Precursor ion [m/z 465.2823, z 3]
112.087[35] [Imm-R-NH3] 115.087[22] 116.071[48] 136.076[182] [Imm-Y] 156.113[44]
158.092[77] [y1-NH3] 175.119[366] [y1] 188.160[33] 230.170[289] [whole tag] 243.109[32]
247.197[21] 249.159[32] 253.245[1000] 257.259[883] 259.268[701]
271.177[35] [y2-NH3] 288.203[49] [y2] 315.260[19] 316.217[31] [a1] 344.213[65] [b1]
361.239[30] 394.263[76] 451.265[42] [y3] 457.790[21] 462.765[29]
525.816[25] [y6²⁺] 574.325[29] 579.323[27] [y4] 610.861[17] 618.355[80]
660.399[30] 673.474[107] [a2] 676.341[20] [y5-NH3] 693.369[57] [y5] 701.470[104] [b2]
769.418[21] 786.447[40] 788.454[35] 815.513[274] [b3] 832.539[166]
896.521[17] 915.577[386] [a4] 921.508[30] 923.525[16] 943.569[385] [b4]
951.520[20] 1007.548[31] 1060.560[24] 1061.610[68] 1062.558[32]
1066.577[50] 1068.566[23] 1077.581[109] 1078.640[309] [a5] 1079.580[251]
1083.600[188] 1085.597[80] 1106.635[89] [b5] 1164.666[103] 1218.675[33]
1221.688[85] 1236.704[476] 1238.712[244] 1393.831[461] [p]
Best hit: (tmt)-NK(tmt)NQYLR
Confidence: very high
Runners-up: none found
PTMs: a TMT 6/10/11-plex tag on the N-terminus and a TMT 6/10/11-plex tag on K2
Error: +0.5 ppm
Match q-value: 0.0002
Neutral mass: 1392.825 Da

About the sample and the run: Sample origin: Lathyrus oleraceus subsp. oleraceus. Sample details: material: seed protein isolate. enzyme=trypsin. Source instrument: Q Exactive.